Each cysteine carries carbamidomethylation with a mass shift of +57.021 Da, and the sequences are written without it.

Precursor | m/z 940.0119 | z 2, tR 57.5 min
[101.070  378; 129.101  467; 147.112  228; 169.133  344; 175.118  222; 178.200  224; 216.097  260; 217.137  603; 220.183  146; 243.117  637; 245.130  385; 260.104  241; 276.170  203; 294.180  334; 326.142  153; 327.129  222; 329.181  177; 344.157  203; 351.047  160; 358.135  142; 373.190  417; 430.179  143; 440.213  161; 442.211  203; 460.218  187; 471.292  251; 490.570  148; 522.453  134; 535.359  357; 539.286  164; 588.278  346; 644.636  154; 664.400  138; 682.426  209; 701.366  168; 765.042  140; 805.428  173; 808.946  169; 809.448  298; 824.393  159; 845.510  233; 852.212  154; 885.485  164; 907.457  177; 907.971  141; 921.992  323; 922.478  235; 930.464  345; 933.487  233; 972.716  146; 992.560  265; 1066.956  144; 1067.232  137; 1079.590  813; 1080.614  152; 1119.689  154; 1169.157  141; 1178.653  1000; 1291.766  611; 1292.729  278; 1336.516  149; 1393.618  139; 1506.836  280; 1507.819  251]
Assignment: IMQSQIVSFYFKLFK, 99%
Bond coverage: 11 of 14
Precursor neutral mass: 1878.009 Da
Residues the ladder does not order: I1-M2, F9-Y10, K12-L13
Ion assignments: 147.11: y_1 +K | 294.18: y_2 +F | 535.36: y_4 +KL | 682.43: y_5 +F | 992.56: y_7 +FY | 1079.59: y_8 +S | 1178.65: y_9 +V | 1506.84: y_12 +SQI | 245.13: b_2 +IM | 373.19: b_3 +Q | 460.22: b_4 +S | 588.28: b_5 +Q | 701.37: b_6 +I | 129.10: y_1-H2O | 276.17: y_2-H2O | 808.95: y_13-H2O++ | 809.45: y_13-NH3++ | 442.21: b_4-H2O | 217.14: a_2 | 216.10: internal QS | 260.10: internal MQ | 326.14: internal QSQ-H2O | 329.18: internal SQI | 344.16: internal QSQ | 101.07: immonium Q

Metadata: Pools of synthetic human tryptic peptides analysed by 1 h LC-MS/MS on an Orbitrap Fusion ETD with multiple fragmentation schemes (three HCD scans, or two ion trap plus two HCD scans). Sample details: run type: standard. Fragmentation was carried out by HCD. The peptides are synthetic standards.